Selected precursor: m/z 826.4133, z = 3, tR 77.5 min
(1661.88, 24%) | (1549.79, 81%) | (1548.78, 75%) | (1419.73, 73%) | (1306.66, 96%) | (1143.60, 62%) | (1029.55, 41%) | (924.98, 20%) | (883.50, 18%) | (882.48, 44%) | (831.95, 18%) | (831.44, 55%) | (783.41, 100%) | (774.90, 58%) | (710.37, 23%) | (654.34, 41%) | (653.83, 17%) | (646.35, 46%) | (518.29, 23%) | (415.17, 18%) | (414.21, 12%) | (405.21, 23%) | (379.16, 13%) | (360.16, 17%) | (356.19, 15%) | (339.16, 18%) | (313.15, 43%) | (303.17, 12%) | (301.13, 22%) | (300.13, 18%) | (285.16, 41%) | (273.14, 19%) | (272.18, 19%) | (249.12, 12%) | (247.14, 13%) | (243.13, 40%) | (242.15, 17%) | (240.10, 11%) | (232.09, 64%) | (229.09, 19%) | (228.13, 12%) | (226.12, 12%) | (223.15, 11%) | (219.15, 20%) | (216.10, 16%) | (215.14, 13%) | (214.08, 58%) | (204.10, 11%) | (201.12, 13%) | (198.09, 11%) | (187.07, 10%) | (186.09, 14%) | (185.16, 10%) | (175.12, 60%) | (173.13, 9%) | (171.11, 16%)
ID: SGSVANNWIEIYNFVHQLTER (confident)
PTMs: none
Chemical formula: C111H165N31O34
Calculated mass: 2476.2135 Da
Precursor error: +1.8 ppm
Cleavages seen: 13 of 20
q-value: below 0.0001
Organism: Mus musculus
Fragment assignments:
(1661.88, 24%) y13 | (1549.79, 81%) y12 M+1 | (1548.78, 75%) y12 | (1419.73, 73%) y11 | (1306.66, 96%) y10 | (1143.60, 62%) y9 | (1029.55, 41%) y8 | (924.98, 20%) unknown | (883.50, 18%) unknown | (882.48, 44%) y7 | (831.95, 18%) unknown | (831.44, 55%) y13(2+) | (783.41, 100%) y6 | (774.90, 58%) y12(2+) | (710.37, 23%) y11(2+) | (654.34, 41%) unknown | (653.83, 17%) y10(2+) | (646.35, 46%) y5 | (518.29, 23%) y4 | (415.17, 18%) internal NNW | (414.21, 12%) internal NWI | (405.21, 23%) y3 | (379.16, 13%) unknown | (360.16, 17%) unknown | (356.19, 15%) unknown | (339.16, 18%) unknown | (313.15, 43%) b4-18 | (303.17, 12%) unknown | (301.13, 22%) internal NW | (300.13, 18%) internal ANN | (285.16, 41%) internal VAN | (273.14, 19%) internal NW-28 | (272.18, 19%) unknown | (249.12, 12%) unknown | (247.14, 13%) internal FV | (243.13, 40%) internal IE | (242.15, 17%) internal QL | (240.10, 11%) unknown | (232.09, 64%) b3 | (229.09, 19%) internal NN | (228.13, 12%) unknown | (226.12, 12%) unknown | (223.15, 11%) unknown | (219.15, 20%) internal FV-28 | (216.10, 16%) unknown | (215.14, 13%) internal LT | (214.08, 58%) b3-18 | (204.10, 11%) a3 | (201.12, 13%) unknown | (198.09, 11%) unknown | (187.07, 10%) unknown | (186.09, 14%) internal AN | (185.16, 10%) unknown | (175.12, 60%) y1 | (173.13, 9%) unknown | (171.11, 16%) internal VA

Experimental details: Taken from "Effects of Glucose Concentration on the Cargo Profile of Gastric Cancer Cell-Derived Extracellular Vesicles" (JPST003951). Sample source (organism): Mus musculus. Conditions of this sample: strain: GAN-KP gastric cancer cells; material: extracellular vesicles from conditioned medium. Digestion was done with trypsin. Mass spectrometer used: Q Exactive.